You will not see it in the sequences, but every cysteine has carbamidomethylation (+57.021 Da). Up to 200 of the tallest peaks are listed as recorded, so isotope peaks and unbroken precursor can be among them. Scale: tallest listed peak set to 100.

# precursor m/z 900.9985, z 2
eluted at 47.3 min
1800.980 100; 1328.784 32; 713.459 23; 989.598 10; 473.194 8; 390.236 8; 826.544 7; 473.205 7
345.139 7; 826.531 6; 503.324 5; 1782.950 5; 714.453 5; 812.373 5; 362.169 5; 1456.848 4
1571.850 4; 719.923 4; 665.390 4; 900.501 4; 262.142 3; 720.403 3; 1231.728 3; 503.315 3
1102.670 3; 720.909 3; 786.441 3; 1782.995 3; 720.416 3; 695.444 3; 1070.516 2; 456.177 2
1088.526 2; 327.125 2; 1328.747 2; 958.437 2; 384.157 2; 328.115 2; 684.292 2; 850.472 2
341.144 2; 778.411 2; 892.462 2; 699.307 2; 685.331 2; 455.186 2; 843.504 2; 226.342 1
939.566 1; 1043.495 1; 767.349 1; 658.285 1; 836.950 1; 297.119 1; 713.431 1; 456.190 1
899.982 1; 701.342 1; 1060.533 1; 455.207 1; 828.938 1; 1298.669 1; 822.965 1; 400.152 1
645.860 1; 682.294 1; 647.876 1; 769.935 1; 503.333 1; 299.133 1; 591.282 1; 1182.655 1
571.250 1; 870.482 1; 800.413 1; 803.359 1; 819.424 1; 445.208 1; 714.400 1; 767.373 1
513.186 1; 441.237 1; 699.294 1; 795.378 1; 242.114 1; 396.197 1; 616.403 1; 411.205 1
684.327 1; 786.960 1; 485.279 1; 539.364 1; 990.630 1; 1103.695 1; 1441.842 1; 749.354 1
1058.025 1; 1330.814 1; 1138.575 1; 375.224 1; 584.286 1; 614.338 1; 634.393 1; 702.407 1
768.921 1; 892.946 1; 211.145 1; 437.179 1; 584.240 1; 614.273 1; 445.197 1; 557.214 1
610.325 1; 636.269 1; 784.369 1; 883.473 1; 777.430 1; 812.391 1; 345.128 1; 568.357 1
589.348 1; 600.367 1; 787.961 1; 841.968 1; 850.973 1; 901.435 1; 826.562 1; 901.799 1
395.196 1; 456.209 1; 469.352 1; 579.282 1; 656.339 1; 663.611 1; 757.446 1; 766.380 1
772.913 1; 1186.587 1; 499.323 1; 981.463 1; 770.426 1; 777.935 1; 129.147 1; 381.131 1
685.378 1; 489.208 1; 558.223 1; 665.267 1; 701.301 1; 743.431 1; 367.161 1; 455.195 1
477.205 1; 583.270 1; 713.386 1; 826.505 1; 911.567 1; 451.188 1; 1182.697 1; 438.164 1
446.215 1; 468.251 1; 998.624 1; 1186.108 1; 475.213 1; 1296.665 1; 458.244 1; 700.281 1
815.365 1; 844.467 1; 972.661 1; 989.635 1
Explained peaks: 211.15 [LP internal], 262.14 [y2], 327.13 [b4-H2O], 341.14 [DQP internal], 345.14 [b4], 390.24 [y3], 445.21 [a5], 446.22 [a5 isotope], 455.19 [b5-H2O], 456.18 [b5-NH3], 473.19 [b5], 503.32 [y4], 616.40 [y5], 695.44 [y6-H2O], 699.29 [b7], 713.39 [PELYLP internal], 713.46 [y6], 719.92 [y12-H2O²⁺], 720.42 [y12-NH3²⁺], 770.43 [b14²⁺], 777.43 [y13-H2O²⁺], 777.94 [y13-H2O²⁺ isotope], 786.44 [y13²⁺], 812.37 [b8], 819.42 [b15-NH3²⁺], 826.54 [y7], 841.97 [y15-NH3²⁺], 850.47 [y15²⁺], 850.97 [y15²⁺ isotope], 892.46 [prec-NH3²⁺], 989.60 [y8], 1060.53 [a10], 1070.52 [b10-H2O], 1088.53 [b10], 1102.67 [y9], 1231.73 [y10], 1298.67 [b12], 1328.78 [y11], 1456.85 [y12], 1571.85 [y13], 1800.98 [prec]
Hits: {"TGADQPELYLPLLKDK": 0.99}
Mods: none | Molecular formula: C82H133N19O26 | Bond coverage: 13 of 15 | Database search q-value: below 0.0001 | Source protein: DUF1343 domain-containing protein (D1632_07455, A0A3M7LBT8) | Position in protein: 36-51 | Taxon: Chryseobacterium nematophagum | Observed mass: 1799.982 Da

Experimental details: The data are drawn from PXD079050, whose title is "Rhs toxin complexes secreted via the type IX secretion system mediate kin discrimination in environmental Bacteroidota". This sample is of Chryseobacterium nematophagum origin. Overnight culture supernatants were filtered and proteins precipitated with TCA, then digested with trypsin by FASP. Peptides were run by nanoLC on a C18 Aurora column coupled to a timsTOF HT in DDA-PASEF mode. The sample: material: culture supernatant (secreted proteins); time: overnight culture; extract: TCA precipitation. The protease here was trypsin. Note that the instrument was timsTOF HT.